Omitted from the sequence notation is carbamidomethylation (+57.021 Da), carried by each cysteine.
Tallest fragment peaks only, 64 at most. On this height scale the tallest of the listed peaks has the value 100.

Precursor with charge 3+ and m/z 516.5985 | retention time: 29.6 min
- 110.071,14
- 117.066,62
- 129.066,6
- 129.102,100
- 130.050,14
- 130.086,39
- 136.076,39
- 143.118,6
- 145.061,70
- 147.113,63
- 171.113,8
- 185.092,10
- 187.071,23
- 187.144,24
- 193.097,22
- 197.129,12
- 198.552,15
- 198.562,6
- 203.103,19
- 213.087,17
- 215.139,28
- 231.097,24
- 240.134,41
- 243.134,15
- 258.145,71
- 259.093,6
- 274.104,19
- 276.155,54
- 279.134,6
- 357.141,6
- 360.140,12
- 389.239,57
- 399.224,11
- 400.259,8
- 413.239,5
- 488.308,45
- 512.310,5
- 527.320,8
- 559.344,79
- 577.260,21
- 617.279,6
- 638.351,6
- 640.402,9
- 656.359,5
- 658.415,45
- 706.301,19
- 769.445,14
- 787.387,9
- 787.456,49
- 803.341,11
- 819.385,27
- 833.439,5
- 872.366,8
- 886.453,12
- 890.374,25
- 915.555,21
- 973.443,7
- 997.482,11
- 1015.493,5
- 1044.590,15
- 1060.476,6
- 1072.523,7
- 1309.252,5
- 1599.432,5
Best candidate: SGETEEKEVAVIEK
Probability correct: 99%
Mods: none | Calculated monoisotopic mass: 1546.7726 Da | Mass error: +0.7 ppm | Share of listed intensity explained: 72% | Protein's organism: Schistosoma mansoni
Peak assignments:
- 110.071,14 "n/a"
- 117.066,62 "a2+"
- 129.066,6 "n/a"
- 129.102,100 "y1-H2O+"
- 130.050,14 "n/a"
- 130.086,39 "y1-NH3+"
- 136.076,39 "n/a"
- 143.118,6 "int VA-CO"
- 145.061,70 "b2+"
- 147.113,63 "y1+"
- 171.113,8 "int VA"
- 185.092,10 "n/a"
- 187.071,23 "int GE"
- 187.144,24 "n/a"
- 193.097,22 "n/a"
- 197.129,12 "n/a"
- 198.552,15 "n/a"
- 198.562,6 "n/a"
- 203.103,19 "int ET-CO"
- 213.087,17 "int ET-H2O"
- 215.139,28 "int IE-CO"
- 231.097,24 "int ET"
- 240.134,41 "n/a"
- 243.134,15 "int IE"
- 258.145,71 "y2-H2O+"
- 259.093,6 "int EE"
- 274.104,19 "b3+"
- 276.155,54 "y2+"
- 279.134,6 "n/a"
- 357.141,6 "b4-H2O+"
- 360.140,12 "int ETE"
- 389.239,57 "y3+"
- 399.224,11 "int EVAV"
- 400.259,8 "n/a"
- 413.239,5 "int AVIE"
- 488.308,45 "y4+"
- 512.310,5 "n/a"
- 527.320,8 "n/a"
- 559.344,79 "y5+"
- 577.260,21 "n/a"
- 617.279,6 "n/a"
- 638.351,6 "n/a"
- 640.402,9 "y6-H2O+"
- 656.359,5 "n/a"
- 658.415,45 "y6+"
- 706.301,19 "n/a"
- 769.445,14 "y7-H2O+"
- 787.387,9 "n/a"
- 787.456,49 "y7+"
- 803.341,11 "n/a"
- 819.385,27 "n/a"
- 833.439,5 "n/a"
- 872.366,8 "b8-H2O+"
- 886.453,12 "n/a"
- 890.374,25 "b8+"
- 915.555,21 "y8+"
- 973.443,7 "n/a"
- 997.482,11 "n/a"
- 1015.493,5 "n/a"
- 1044.590,15 "y9+"
- 1060.476,6 "b10+"
- 1072.523,7 "n/a"
- 1309.252,5 "n/a"
- 1599.432,5 "n/a"

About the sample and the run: Species of origin: Schistosoma mansoni. Experimental condition: material: esophageal fragment; time: adult, 45 days after mouse infection. Digested with trypsin.